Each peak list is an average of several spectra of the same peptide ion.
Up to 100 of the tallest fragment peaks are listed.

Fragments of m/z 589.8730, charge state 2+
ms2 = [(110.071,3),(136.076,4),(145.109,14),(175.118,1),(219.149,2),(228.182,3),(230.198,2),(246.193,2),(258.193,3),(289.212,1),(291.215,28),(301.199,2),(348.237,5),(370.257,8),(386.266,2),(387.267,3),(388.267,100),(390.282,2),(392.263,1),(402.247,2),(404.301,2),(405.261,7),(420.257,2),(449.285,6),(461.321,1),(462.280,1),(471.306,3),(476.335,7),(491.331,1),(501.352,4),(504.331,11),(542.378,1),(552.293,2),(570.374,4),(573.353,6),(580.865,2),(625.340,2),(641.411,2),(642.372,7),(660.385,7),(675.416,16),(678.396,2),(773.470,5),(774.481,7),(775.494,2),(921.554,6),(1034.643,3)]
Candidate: [iTRAQ4plex]-LFVSSIPK[iTRAQ4plex] (0.99)
Chemical formula: C51[13C]6H95N11[15N]2O13
Calculated monoisotopic mass: 1177.7314 Da
Intensity explained: 79%
Cleavages seen: 6 of 7
Order not shown by the fragments: none
Ion assignments:
291.215 → y1
388.267 → y2
501.352 → y3
675.416 → y5
774.481 → y6
921.554 → y7
258.193 → b1
405.261 → b2
504.331 → b3
678.396 → b5
370.257 → y2-18
570.374 → y4-18
573.353 → b4-18
660.385 → b5-18
773.470 → b6-18
230.198 → a1
476.335 → a3
580.865 → precursor-18^2
145.109 → tag ion
775.494 → y6 iso1

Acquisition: The sample is from Plasmodium falciparum. The method of fragmentation was HCD.